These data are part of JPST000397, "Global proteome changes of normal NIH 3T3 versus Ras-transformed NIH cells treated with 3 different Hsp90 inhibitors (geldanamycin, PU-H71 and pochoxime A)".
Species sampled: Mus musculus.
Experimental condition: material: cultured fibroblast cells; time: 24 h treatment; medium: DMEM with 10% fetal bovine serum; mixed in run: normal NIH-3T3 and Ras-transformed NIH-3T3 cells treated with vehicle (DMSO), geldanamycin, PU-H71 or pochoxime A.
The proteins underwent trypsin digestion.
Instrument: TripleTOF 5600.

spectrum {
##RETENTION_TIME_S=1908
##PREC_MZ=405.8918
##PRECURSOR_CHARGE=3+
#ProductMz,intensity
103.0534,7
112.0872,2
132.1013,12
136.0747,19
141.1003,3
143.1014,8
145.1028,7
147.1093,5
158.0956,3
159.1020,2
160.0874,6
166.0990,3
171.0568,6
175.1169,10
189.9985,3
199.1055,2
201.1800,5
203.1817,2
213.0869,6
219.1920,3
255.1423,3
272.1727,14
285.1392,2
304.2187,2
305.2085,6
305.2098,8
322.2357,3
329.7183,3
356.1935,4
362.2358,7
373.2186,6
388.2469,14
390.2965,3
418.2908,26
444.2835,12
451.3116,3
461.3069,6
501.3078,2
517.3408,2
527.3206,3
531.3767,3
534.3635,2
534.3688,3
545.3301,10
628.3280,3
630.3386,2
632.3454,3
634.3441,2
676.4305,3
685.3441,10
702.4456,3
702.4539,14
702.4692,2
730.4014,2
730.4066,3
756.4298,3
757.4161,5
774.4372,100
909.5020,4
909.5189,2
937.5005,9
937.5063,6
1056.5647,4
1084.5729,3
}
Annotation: 132.1013 y1 +L | 461.3069 b1 +(+304.21)-R | 774.4372 b4 +TPD | 937.5063 b5 +Y | 1084.5729 b6 +F | 545.3301 b2-NH3 | 756.4298 b4-H2O | 757.4161 b4-NH3 | 534.3688 a2 | 909.5020 a5 | 112.0872 Imm-R-NH3 | 136.0747 Imm-Y | 305.2098 whole tag
Ranking:
* (+304.21)-RTPDYFL | 90%
Modifications: an iTRAQ 8-plex tag on the N-terminus; Calculated monoisotopic mass: 1214.6602 Da; Mass error: -5.5 ppm; Matched intensity: 41%; Bond coverage: 4 of 6